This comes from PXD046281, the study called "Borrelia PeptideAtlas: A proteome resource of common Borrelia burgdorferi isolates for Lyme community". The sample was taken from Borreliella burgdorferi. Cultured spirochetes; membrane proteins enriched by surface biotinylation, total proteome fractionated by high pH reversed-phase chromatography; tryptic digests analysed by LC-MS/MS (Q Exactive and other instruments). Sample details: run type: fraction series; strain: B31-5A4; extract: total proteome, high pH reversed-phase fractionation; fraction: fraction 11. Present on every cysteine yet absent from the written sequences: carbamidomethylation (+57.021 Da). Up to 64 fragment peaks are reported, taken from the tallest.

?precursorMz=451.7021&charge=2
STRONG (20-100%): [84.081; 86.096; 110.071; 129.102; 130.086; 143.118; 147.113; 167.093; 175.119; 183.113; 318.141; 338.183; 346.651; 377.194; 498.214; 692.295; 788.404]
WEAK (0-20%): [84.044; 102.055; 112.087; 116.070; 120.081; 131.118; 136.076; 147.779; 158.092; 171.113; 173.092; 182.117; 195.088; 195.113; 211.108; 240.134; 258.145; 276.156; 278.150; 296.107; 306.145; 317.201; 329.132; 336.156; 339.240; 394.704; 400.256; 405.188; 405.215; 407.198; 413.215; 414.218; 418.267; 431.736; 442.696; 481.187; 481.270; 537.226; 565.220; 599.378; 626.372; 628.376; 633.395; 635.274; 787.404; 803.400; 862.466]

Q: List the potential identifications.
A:
  [Gln->pyro-Glu]-QVGHCYR - 99%

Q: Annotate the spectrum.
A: 84.044 a1, 110.071 immonium H, 112.087 immonium R-NH3, 136.076 immonium Y, 158.092 y1-NH3, 175.119 y1, 183.113 a2, 211.108 b2, 240.134 a3, 318.141 y4(2+), 338.183 y2, 346.651 y5(2+), 377.194 a4, 405.188 b4, 442.696 parent-H2O(2+), 481.187 y3-NH3, 498.214 y3, 537.226 a5, 565.220 b5, 635.274 y4, 692.295 y5

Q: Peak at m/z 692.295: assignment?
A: You are looking at y5 at m/z 692.295, which corresponds to the last 5 residues (GHCYR), charge 1+.

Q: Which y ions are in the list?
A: y1, y2, y3, y4 and y5.

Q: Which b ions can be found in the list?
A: b2, b4 and b5.

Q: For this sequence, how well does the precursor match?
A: Compared with the calculated m/z (451.7005), the error amounts to +3.5 ppm.